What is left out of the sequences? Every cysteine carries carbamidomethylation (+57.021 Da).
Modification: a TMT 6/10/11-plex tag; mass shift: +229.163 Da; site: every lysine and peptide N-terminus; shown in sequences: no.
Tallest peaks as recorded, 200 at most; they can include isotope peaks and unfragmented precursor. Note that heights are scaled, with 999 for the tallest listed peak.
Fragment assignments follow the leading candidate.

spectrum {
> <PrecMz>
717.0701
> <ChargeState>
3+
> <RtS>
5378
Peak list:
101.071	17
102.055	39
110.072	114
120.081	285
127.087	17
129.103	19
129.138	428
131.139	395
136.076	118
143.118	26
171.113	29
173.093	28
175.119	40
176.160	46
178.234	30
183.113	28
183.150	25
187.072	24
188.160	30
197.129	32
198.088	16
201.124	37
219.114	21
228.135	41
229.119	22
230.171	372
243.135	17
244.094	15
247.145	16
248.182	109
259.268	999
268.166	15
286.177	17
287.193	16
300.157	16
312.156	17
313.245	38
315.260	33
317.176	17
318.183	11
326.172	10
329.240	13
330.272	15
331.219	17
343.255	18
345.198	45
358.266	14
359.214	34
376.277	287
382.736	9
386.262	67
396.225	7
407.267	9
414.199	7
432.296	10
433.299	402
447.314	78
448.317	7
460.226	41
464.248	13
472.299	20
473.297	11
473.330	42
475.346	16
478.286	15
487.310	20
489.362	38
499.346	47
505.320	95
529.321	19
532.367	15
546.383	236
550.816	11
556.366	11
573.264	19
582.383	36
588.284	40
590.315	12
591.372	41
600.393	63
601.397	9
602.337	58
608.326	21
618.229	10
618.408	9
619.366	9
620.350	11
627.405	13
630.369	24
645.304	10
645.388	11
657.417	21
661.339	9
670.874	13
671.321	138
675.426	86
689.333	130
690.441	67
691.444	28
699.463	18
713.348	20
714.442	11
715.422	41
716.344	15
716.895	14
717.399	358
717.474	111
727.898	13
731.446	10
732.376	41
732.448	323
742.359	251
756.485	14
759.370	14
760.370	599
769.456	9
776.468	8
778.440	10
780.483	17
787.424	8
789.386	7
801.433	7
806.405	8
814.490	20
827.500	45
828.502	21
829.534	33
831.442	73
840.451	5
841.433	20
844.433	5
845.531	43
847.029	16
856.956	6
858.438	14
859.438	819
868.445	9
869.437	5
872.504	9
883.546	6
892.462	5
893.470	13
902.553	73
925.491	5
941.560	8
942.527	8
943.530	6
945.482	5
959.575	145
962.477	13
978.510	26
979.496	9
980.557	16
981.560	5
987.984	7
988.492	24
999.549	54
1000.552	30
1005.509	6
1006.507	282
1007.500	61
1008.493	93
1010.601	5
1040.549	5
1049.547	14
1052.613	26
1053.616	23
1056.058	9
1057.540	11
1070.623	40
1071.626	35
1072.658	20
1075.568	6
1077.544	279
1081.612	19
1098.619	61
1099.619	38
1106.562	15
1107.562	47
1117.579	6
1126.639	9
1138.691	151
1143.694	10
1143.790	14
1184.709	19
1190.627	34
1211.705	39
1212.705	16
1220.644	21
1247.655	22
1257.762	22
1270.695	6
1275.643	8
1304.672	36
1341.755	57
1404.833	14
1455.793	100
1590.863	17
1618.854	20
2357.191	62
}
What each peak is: 101.071 imm Q, 102.055 imm E, 120.081 imm F, 129.138 reporter ion, 131.139 reporter ion, 143.118 internal AV-CO, 171.113 internal AV, 173.093 internal TA, 187.072 internal GE, 219.114 internal FA, 228.135 internal LGG, 230.171 intact tag, 243.135 internal EI, 244.094 internal DQ, 247.145 internal VF, 300.157 internal LGE, 318.183 internal AVF, 345.198 b1, 358.266 y1-H2O, 376.277 y1, 433.299 y2, 460.226 b2, 546.383 y3, 588.284 b3, 602.337 y16+++, 657.417 y4-H2O, 661.339 a4, 671.321 b4-H2O, 675.426 y4, 689.333 b4, 714.442 y5-H2O, 715.422 y5-NH3, 732.376 a5, 732.448 y5, 742.359 b5-H2O, 760.370 b5, 831.442 a6, 841.433 b6-H2O, 845.531 y6, 859.438 b6, 902.553 y7, 941.560 y8-H2O, 959.575 y8, 978.510 a7, 988.492 b7-H2O, 1006.507 b7, 1049.547 a8, 1072.658 y9, 1077.544 b8, 1143.694 y10, 1190.627 b9, 1247.655 b10, 1304.672 b11
Rank 1: N(+0.98)DQTAVFALGGLGEIGK, probability 99%
PTMs: deamidation on N1
Calculated mass: 2148.1832 Da
Precursor error: +2.4 ppm
Share of listed intensity explained: 56%
Bond coverage: 16 of 16
Protein: Ribonuclease J1 (rnjA, Q45493)
Protein positions: 6-22

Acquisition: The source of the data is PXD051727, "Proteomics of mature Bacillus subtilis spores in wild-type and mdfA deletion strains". organism=Bacillus subtilis PY79. Sample details: strain: PY79; material: mature spores; extract: high pH reversed-phase peptide fraction; fraction: 4. Enzyme used for proteolysis: trypsin. Recorded on Orbitrap Fusion.